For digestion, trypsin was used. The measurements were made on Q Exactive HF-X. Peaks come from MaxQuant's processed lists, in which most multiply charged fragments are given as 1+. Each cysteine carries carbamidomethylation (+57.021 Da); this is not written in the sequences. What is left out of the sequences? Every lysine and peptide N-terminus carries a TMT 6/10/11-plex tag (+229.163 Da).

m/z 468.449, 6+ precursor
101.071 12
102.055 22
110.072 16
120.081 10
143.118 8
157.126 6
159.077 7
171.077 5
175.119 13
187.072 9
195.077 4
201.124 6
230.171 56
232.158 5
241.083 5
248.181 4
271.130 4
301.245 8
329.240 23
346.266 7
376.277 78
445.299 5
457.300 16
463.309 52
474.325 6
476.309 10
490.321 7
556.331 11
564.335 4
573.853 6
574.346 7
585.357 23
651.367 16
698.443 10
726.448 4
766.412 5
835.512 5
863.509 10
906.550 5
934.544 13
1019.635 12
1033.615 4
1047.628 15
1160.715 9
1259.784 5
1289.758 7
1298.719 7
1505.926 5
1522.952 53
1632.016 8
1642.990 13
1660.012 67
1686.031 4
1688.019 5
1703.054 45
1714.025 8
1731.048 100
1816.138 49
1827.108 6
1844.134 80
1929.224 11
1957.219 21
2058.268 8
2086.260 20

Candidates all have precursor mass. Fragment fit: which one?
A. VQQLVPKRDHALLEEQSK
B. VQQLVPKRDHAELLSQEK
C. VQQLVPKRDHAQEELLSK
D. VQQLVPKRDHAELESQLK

Answer: A, VQQLVPKRDHALLEEQSK. Number of matched b and y ions: 13 for A, 9 for B, 10 for C and 8 for D.

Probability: 0.99
Assignments: [(376.277, "y(1)+"), (463.309, "y(2)+"), (232.158, "y(2)++"), (329.240, "b(1)+"), (457.300, "b(2)+"), (585.357, "b(3)+"), (698.443, "b(4)+"), (1522.952, "b(9)+"), (1660.012, "b(10)+"), (1731.048, "b(11)+"), (1844.134, "b(12)+"), (1957.219, "b(13)+"), (2086.260, "b(14)+"), (445.299, "y(2)-H2O+"), (574.346, "y(3)-NH3+"), (1505.926, "b(9)-NH3+"), (1642.990, "b(10)-NH3+"), (1714.025, "b(11)-NH3+"), (1827.108, "b(12)-NH3+"), (301.245, "a(1)+"), (1632.016, "a(10)+"), (1703.054, "a(11)+"), (1816.138, "a(12)+"), (1929.224, "a(13)+"), (2058.268, "a(14)+"), (726.448, "PKRD internal"), (863.509, "PKRDH internal"), (934.544, "PKRDHA internal"), (101.071, "Imm-Q"), (102.055, "Imm-E"), (110.072, "Imm-H"), (230.171, "intact tag")]